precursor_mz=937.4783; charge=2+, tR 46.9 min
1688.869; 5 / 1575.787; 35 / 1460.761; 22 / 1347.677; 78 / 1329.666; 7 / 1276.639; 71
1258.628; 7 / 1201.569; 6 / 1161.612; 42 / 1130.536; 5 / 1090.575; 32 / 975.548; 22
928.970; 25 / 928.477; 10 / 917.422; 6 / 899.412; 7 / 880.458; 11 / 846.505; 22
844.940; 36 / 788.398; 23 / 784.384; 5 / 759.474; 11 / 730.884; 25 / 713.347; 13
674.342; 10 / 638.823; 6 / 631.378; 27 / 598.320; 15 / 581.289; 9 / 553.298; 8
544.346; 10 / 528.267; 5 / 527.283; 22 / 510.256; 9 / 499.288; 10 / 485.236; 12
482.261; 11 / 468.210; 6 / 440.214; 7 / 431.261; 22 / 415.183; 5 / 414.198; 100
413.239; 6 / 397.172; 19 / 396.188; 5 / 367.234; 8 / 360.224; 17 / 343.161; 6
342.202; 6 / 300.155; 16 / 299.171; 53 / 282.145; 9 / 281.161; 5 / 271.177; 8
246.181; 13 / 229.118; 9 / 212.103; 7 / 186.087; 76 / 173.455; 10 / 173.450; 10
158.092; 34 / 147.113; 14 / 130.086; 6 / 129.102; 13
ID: NALDLADADESKSLANVK
Posterior probability: 99%
Other contenders: none close
Calculated monoisotopic mass: 1872.9429 Da
Mass error: -0.4 ppm
Explained intensity: 91%
Bond coverage: 17 of 17
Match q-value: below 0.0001
From protein: Oxaloacetate decarboxylase alpha chain (SMUL_0789, A0AA86E1R8)
Position in protein: 411-428
Precursor neutral mass: 1872.942 Da
Labelled peaks:
  147.11 y1 +K
  246.18 y2 +V
  360.22 y3 +N
  431.26 y4 +A
  544.35 y5 +L
  631.38 y6 +S
  759.47 y7 +K
  846.51 y8 +S
  975.55 y9 +E
  1090.58 y10 +D
  1161.61 y11 +A
  1276.64 y12 +D
  638.82 y12++
  1347.68 y13 +A
  674.34 y13++
  1460.76 y14 +L
  730.88 y14++
  1575.79 y15 +D
  788.40 y15++
  1688.87 y16 +L
  844.94 y16++
  880.46 y17++ +A
  186.09 b2 +NA
  299.17 b3 +L
  414.20 b4 +D
  527.28 b5 +L
  598.32 b6 +A
  713.35 b7 +D
  784.38 b8 +A
  899.41 b9 +D
  129.10 y1-H2O
  130.09 y1-NH3
  1258.63 y12-H2O
  1329.67 y13-H2O
  281.16 b3-H2O
  282.15 b3-NH3
  396.19 b4-H2O
  397.17 b4-NH3
  510.26 b5-NH3
  581.29 b6-NH3
  158.09 a2
  271.18 a3
  499.29 a5
  928.48 prec-H2O++
  928.97 prec-NH3++
  229.12 int. LD
  300.16 int. ALD
  342.20 int. LDL
  413.24 int. ALDL
  415.18 int. DLAD

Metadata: Species in the dataset: Sulfurospirillum multivorans and Sulfurospirillum cavolei NBRC 109482. Conditions of this sample: material: cells; extract: crude extract, short SDS gel cleanup. Digestion of the proteins employed trypsin. The mass spectrometer used was Orbitrap Fusion, with HCD as the fragmentation method.